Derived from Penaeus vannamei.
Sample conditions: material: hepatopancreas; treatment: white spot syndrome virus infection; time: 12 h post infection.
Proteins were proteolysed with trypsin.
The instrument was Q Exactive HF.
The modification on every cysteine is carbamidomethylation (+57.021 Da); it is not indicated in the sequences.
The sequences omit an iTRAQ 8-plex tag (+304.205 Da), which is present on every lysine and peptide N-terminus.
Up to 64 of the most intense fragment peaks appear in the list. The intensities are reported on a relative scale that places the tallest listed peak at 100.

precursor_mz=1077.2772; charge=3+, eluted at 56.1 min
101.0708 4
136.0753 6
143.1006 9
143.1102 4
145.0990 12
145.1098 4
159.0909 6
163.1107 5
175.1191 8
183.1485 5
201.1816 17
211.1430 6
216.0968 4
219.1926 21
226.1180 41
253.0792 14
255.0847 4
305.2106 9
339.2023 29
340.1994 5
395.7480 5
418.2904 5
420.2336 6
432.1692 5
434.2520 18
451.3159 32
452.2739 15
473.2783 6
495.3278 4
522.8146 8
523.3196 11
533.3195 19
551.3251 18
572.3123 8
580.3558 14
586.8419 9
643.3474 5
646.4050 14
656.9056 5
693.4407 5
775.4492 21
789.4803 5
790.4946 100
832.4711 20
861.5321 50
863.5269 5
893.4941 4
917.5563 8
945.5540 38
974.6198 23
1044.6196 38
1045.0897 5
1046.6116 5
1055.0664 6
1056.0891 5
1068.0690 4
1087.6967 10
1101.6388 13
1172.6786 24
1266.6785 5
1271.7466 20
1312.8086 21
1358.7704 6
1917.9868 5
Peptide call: EVLEGLVGAVSGTADTNPQLLAPLEK (confidence 0.99)
PTMs: only the fixed ones
Calculated monoisotopic mass: 3228.8067 Da
Mass error: +1.0 ppm
Organism: Penaeus vannamei
Peak identities: 101.0708 = Q immonium | 183.1485 = int(PL-CO) | 211.1430 = int(PL) | 216.0968 = int(TN) | 226.1180 = int(PQ) | 305.2106 = cleaved tag | 339.2023 = int(PQL) | 395.7480 = y4 2+ | 434.2520 = b1 | 451.3159 = y1 | 523.3196 = int(PQLLA) | 533.3195 = b2 | 580.3558 = y2 | 646.4050 = b3 | 656.9056 = y9 2+ | 693.4407 = y3 | 775.4492 = b4 | 790.4946 = y4 | 832.4711 = b5 | 861.5321 = y5 | 917.5563 = a6 | 945.5540 = b6 | 974.6198 = y6 | 1044.6196 = b7 | 1056.0891 = y18-H2O 2+ | 1087.6967 = y7 | 1101.6388 = b8 | 1172.6786 = b9 | 1271.7466 = b10 | 1312.8086 = y9 | 1358.7704 = b11 | 1917.9868 = b17